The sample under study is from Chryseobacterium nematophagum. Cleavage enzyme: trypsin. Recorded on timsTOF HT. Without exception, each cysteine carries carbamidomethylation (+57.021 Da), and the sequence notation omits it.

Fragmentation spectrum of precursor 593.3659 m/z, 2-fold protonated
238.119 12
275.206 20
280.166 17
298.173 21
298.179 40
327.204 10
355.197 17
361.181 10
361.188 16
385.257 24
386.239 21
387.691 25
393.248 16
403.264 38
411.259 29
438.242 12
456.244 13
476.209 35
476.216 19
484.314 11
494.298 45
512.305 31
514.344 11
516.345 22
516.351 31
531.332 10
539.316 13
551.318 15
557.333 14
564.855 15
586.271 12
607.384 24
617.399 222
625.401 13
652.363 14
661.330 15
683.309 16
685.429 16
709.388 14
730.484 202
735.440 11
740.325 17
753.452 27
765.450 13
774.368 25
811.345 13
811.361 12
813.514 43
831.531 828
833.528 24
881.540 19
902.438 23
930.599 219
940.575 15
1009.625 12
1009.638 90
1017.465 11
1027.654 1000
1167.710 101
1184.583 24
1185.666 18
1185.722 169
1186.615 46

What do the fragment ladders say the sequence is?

Precursor neutral mass is 1184.717 Da (m/z 593.3659, charge state 2+).

y ions in order from the C-terminus, measured from water plus a proton (19.018):
y2 275.206: +256.188 = a mass that would fit K + K
y3 403.264: +128.058 = Q
y4 516.351: +113.087 = L/I
y5 617.399: +101.048 = T
y6 730.484: +113.085 = L/I
y7 831.531: +101.047 = T
y8 930.599: +99.068 = V
y9 1027.654: +97.055 = P
What is left from the last y ion to MH+: 158.07 = a gap, perhaps A + S, or G + T

b series, read from the N-terminus, beginning at a proton (1.007):
b ion 355.197: +354.190 = a gap, not read here
b ion 456.244: +101.047 = T

From these steps alone: <gap 158.07>PVTLTLQ<gap 256.188>. Mass does not tell L from I, so L stands for either.

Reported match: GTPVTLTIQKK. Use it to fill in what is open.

- GT: calculated 158.069, observed 158.07
- KK: calculated 256.190, observed 256.188
Total: 1184.713 Da calculated, 1184.717 Da from the precursor.

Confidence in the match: firm, 99%
Assigned peaks:
y9 1027.654
y7 831.531
y5 617.399
y8 930.599
y6 730.484
precursor 1185.722
y9-H2O 1009.638
y7-H2O 813.514
int TPV 298.179
y3 403.264
int PVTLT 512.305
y4 516.351
int PVTL 411.259
y3-H2O 385.257
y3-NH3 386.239
y2 275.206
b4 355.197
int TPV-H2O 280.166
b6-H2O 551.318
y10^2 564.855
b7-H2O 652.363
b8-H2O 765.450
b5 456.244
b3-H2O 238.119
a4 327.204